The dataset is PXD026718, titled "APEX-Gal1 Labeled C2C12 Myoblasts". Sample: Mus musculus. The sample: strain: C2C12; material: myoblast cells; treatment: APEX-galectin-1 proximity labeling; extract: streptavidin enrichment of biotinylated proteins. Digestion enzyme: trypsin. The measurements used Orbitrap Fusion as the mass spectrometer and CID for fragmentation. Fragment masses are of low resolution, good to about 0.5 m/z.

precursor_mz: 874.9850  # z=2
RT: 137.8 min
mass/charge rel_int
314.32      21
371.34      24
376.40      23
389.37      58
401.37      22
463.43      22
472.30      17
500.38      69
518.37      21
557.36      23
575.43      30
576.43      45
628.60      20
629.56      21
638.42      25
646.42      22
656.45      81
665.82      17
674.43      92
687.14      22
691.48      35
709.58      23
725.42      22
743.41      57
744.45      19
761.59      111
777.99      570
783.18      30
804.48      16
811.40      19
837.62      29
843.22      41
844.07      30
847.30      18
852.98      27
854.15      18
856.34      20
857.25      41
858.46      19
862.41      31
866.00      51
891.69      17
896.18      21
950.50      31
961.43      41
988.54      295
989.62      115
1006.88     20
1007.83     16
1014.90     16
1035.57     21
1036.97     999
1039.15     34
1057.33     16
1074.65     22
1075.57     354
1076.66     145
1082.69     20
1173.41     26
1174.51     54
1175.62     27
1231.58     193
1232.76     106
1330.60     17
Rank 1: SPFSVGVSPSLDLSK[TMT6plex] (confidence 99%)
Modified residues: a TMT 6/10/11-plex tag on K15
Elemental formula: C76[13C]4H130N17[15N]O25
Mass error: -0.3 ppm
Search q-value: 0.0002
Source protein: Filamin-A (Flna, Q8BTM8)
Position in protein: 959-973
Neutral mass: 1747.955 Da
Marked peaks: 376.40 -> y1 | 463.43 -> y2 | 576.43 -> y3 | 691.48 -> y4 | 804.48 -> y5 | 988.54 -> y7 | 1075.57 -> y8 | 1231.58 -> y10 | 709.58 -> y12²⁺ | 783.18 -> y13²⁺ | 518.37 -> b5 | 575.43 -> b6 | 674.43 -> b7 | 761.59 -> b8 | 1173.41 -> b12 | 314.32 -> b3-H2O | 401.37 -> b4-H2O | 500.38 -> b5-H2O | 557.36 -> b6-H2O | 656.45 -> b7-H2O | 743.41 -> b8-H2O | 646.42 -> a7 | 866.00 -> precursor-H2O²⁺ | 744.45 -> b8-H2O isotope | 989.62 -> y7 isotope | 1076.66 -> y8 isotope | 1232.76 -> y10 isotope